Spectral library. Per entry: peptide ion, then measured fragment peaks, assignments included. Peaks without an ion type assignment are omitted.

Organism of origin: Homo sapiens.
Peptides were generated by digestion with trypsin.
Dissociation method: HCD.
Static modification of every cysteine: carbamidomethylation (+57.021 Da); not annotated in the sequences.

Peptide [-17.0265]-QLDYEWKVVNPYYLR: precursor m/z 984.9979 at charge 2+
101.0713 10 imm Q
136.0755 72 imm Y
159.0920 11 imm W
175.1191 36 y1
293.1126 25 int YE
315.1825 29 int WK
408.1389 12 int DYE
475.2182 34 a4
503.2116 44 b4
632.2585 53 b5
669.3702 37 y10^2
711.3863 60 y5
815.4245 35 y12^2
818.3489 14 b6
825.4250 72 y6
924.4951 82 y7
976.4857 25 p-NH3^2
1023.5648 100 y8
1045.4985 30 b8
1144.5760 10 b9
1151.6617 52 y9
1258.5986 10 b10
1337.7274 43 y10
Certainty: confident, 99%

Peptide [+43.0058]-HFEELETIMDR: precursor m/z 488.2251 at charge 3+
181.0718 15 b1
187.1439 20 int TI-CO
215.1387 8 int TI
243.1335 4 int EL
267.6378 6 y4^2
273.1182 6 y2-NH3
290.1451 17 y2
328.1392 12 b2
404.1583 6 y3-NH3
406.1595 7 int FEE
421.1853 100 y3
457.1823 16 b3
534.2693 42 y4
558.2263 4 a4
586.2241 66 b4
635.3164 69 y5
699.3071 21 b5
746.3470 24 y6-H2O
764.3575 17 y6
828.3484 11 b6
911.3857 8 b7-H2O
Certainty: confident, 99%

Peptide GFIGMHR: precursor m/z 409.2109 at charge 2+
110.0719 8 imm H
120.0813 36 imm F
158.0926 3 y1-NH3
171.1131 2 int IG
175.1193 30 y1
177.1026 51 a2
205.0976 14 b2
250.6243 3 y4^2
269.1067 2 int MH
294.1681 2 y2-H2O
295.1508 5 y2-NH3
307.1661 6 y5^2
312.1786 9 y2
326.1287 5 int GMH
439.2162 2 int IGMH
443.2190 10 y3
482.2290 1 y4-H2O
483.2134 6 y4-NH3
500.2409 100 y4
596.3006 3 y5-NH3
613.3248 43 y5
Certainty: confident, 99%

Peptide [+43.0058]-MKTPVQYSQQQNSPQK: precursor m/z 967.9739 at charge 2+
147.1129 17 y1
226.1178 19 int PQ
286.1212 18 b2-NH3
303.1480 55 b2
325.1871 28 int PVQ
372.2233 47 y3
387.1693 53 b3-NH3
404.1953 88 b3
459.2572 17 y4
701.3527 18 y6
766.3798 35 y13^2
766.8780 39 y13^2 13C
807.9003 16 y14-H2O^2
808.3956 22 y14-NH3^2
816.9021 29 y14^2
960.4678 14 b8-H2O
1044.5076 53 y9
1207.5701 59 y10
1318.6056 20 y11-NH3
1335.6313 36 y11
1514.7216 18 y13-NH3
1531.7455 100 y13
1632.7965 32 y14
Certainty: confident, 99%